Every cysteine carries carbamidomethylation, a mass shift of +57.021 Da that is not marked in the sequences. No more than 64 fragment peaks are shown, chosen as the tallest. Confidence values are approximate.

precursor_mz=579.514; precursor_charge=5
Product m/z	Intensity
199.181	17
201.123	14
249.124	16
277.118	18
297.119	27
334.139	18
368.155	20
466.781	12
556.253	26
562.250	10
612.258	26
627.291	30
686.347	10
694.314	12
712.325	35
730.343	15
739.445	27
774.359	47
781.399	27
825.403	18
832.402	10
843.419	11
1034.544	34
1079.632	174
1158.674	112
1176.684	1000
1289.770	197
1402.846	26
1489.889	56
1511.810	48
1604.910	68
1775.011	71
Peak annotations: 201.123 [internal VT], 249.124 [internal FE-CO], 277.118 [internal FE], 297.119 [b3-H2O], 334.139 [internal FEG], 368.155 [b4-H2O], 612.258 [b7-NH3], 712.325 [b8-H2O], 730.343 [b8], 739.445 [y7], 825.403 [b9-H2O], 843.419 [b9], 1079.632 [y10], 1158.674 [y11-H2O], 1176.684 [y11], 1289.770 [y12], 1402.846 [y13], 1489.889 [y14], 1604.910 [y15], 1775.011 [y17]
Likeliest peptide: EANASGVTLFEGLDSILPPSRPSGLPLR (confidence 0.90)
Modifications: none
Share of listed intensity explained: 87%
Backbone bonds with an ion: 10 of 27
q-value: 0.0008
Observed mass: 2892.534 Da

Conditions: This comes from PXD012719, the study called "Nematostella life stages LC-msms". The sample was taken from Nematostella vectensis. Protease used: trypsin. Spectra were acquired on Q Exactive. These are deconvoluted peaks, so an ion of higher charge, the precursor included, can appear at its 1+ m/z.